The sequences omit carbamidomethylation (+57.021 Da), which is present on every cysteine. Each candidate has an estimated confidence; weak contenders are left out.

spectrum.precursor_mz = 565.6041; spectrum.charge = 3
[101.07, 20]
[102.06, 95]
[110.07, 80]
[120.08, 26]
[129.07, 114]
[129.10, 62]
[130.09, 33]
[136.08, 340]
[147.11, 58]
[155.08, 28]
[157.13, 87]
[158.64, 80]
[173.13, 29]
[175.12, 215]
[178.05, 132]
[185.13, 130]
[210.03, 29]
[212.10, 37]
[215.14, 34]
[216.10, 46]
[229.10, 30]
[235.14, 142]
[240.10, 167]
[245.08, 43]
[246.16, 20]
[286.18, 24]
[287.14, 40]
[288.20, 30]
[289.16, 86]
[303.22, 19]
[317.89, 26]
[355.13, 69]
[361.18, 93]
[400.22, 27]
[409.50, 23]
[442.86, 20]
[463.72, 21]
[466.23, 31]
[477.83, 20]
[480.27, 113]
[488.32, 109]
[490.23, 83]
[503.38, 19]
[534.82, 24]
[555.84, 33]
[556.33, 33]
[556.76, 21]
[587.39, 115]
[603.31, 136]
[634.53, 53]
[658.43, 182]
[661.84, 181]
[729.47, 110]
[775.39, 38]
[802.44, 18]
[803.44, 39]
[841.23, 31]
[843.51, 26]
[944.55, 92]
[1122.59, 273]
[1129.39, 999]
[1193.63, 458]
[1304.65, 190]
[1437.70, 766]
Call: EQDEAYRLSLEADR
Certainty: 0.99
Mods: none | Precursor error: -0.2 ppm | Protein match: FAS-associated factor 1 (FAF1, Q9UNN5) | Location: 510-523 | Order not shown by the fragments: E1-Q2, L8-S9, A12-D13
Assigned peaks:
mz,ion
101.07,immonium Q
102.06,a1
136.08,immonium Y
175.12,y1
240.10,b2-H2O
245.08,int DE
355.13,b3-H2O
361.18,y3
480.27,y8²⁺
490.23,y4
603.31,y5
661.84,y11²⁺
803.44,y7
1122.59,y9
1193.63,y10
1304.65,y11-H2O
1437.70,y12

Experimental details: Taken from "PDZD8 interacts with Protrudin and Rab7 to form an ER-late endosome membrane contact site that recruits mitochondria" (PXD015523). The biological material was derived from Homo sapiens. Sample conditions: strain: HCT116; material: cells; treatment: DSP crosslinking; extract: immunoprecipitation, on-bead tryptic digest. Protease for the digest: trypsin. The measurements were made on Q Exactive Plus. Where isotope peaks gave a fragment's charge, it was converted to its singly charged m/z.